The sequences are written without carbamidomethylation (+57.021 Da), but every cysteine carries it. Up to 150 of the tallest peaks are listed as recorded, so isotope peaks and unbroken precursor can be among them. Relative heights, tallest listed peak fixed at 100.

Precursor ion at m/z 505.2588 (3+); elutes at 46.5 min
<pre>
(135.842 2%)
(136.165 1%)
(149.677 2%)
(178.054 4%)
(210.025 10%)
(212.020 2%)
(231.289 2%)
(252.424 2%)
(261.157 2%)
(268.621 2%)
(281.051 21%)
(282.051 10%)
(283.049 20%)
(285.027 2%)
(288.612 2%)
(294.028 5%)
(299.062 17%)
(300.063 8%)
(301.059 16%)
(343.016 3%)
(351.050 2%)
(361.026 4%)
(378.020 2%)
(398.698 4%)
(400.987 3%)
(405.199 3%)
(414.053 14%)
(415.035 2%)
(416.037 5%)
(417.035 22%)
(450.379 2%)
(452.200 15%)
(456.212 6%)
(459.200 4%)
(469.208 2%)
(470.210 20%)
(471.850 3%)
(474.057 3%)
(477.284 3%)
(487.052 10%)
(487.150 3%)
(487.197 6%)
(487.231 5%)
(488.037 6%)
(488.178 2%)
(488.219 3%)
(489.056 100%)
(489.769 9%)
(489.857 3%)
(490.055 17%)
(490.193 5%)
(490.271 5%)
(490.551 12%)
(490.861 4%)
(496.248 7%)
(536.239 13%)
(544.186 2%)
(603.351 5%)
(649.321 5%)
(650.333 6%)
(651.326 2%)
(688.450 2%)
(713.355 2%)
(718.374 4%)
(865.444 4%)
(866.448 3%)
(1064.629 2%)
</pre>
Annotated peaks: 405.199: y3 +EEK | 536.239: y4 +M | 268.621: y4 2+ | 649.321: y5 +L | 398.698: y6 2+ +F | 456.212: y7 2+ +D | 603.351: b6 | 718.374: b7 +D | 865.444: b8 +F | 866.448: b8 iso1
Match: VALYGVDFLMEEK, probability 0.90
Chemical formula: C70H108N14O21S | Calculated monoisotopic mass: 1512.7534 Da | Precursor mass error: +0.8 ppm | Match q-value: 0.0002 | Protein match: Formate acetyltransferase (pflB, Q99WZ7) | Location: 185-197 | Neutral mass: 1512.755 Da | Stretches of unproven order: V1-V6, E11-K13

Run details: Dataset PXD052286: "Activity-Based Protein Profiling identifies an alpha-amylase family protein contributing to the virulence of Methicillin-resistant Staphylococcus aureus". The material is from Staphylococcus aureus. Recorded for this sample: strain: USA300 JE2; material: cells; medium: tryptic soy agar with 100 mM MgCl2; time: 24 h growth; extract: streptavidin enrichment of probe-labelled proteins. Protein cleavage by trypsin. Mass spectrometer LTQ Orbitrap, fragmentation CID.